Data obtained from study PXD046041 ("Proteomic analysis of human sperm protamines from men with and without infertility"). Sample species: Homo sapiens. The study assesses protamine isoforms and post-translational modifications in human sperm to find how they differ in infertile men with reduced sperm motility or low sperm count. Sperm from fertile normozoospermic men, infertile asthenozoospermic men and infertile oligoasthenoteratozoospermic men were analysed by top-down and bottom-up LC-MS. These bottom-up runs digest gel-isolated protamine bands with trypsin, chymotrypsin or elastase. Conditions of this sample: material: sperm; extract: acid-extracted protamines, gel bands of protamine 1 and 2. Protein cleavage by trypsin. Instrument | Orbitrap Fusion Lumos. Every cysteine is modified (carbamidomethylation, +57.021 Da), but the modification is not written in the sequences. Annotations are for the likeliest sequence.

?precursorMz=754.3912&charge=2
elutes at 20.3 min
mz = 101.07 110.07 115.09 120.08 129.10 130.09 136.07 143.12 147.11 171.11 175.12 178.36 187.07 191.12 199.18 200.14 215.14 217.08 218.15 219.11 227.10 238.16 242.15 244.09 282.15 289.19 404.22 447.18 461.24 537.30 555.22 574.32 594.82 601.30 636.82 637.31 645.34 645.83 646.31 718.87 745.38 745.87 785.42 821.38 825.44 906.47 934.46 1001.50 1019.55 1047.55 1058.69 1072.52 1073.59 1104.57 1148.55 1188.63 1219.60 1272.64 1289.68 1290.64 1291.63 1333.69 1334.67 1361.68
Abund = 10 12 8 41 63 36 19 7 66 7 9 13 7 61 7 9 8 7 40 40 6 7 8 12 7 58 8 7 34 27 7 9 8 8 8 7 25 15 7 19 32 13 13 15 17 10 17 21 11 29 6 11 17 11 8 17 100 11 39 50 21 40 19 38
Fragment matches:
y1+	147.11
y2+	218.15
y3+	289.19
y4+	404.22
y5+	461.24
y6+	574.32
y10+	1073.59
y10++	537.30
y11+	1188.63
y11++	594.82
y12+	1289.68
y12++	645.34
y13++	718.87
b2+	219.11
b7+	821.38
b8+	934.46
b9+	1047.55
b10+	1104.57
b11+	1219.60
b12+	1290.64
b13+	1361.68
y1-H2O+	129.10
y1-NH3+	130.09
y2-H2O+	200.14
b11-H2O++	601.30
b12-H2O++	636.82
b12-NH3++	637.31
a2+	191.12
a8+	906.47
a13+	1333.69
precursor-H2O++	745.38
IG-CO internal	143.12
IG internal	171.11
DA internal	187.07
TD internal	217.08
GDA internal	244.09
TDTE internal	447.18
immonium F	120.08
Putative peptide: AFTDTERLIGDAAK (firm)
Elemental formula: C65H106N18O23
Mass error: +0.0 ppm
Intensity explained: 78%
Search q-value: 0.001
Measured neutral mass: 1506.768 Da
Cleavage: one end was not made by the enzyme